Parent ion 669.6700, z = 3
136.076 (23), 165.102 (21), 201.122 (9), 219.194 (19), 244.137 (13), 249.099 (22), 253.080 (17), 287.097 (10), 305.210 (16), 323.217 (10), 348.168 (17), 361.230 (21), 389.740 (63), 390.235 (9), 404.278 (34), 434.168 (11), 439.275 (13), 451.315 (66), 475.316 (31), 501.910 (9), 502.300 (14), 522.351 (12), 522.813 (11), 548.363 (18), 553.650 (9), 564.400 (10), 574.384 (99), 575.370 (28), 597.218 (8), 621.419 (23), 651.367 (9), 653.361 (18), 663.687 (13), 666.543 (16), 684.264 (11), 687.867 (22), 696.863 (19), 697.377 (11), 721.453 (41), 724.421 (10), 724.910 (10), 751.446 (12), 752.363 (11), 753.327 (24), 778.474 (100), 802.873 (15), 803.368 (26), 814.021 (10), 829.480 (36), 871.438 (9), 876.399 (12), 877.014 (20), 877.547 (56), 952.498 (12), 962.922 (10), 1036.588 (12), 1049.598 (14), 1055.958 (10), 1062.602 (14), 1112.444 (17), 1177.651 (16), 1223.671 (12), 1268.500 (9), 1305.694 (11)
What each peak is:
mz,ion
136.076,immonium Y
287.097,internal-GDN
305.210,intact tag
404.278,b(1)
434.168,y(4)-H2O
475.316,b(2)
574.384,b(3)
684.264,y(6)-H2O
721.453,b(4)
778.474,b(5)
877.547,b(6)
1049.598,b(8)
1177.651,b(9)
1268.500,y(12)-H2O
1305.694,b(10)
Top hit: (itraq8)-VAVFGVGDQQSYGDNF
Certainty: almost certain
Mods: an iTRAQ 8-plex tag on the N-terminus | Molecular formula: C83[13C]7H131N22[15N]O29 | Error: +9.6 ppm | Explained intensity: 37% | Bonds covered: 9 of 15 | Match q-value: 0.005 | Source protein: Flavodoxin-like domain-containing protein (PTTT1_LOCUS35102, A0A8J9X989) | Protein's organism: Phaeodactylum tricornutum | Precursor neutral mass: 2005.988 Da

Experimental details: Sample origin: Phaeodactylum tricornutum. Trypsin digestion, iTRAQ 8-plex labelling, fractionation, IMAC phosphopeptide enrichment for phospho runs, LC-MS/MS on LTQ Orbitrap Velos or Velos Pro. The sample: material: cells. Proteins were subjected to digestion with trypsin. MS instrument: LTQ Orbitrap Velos.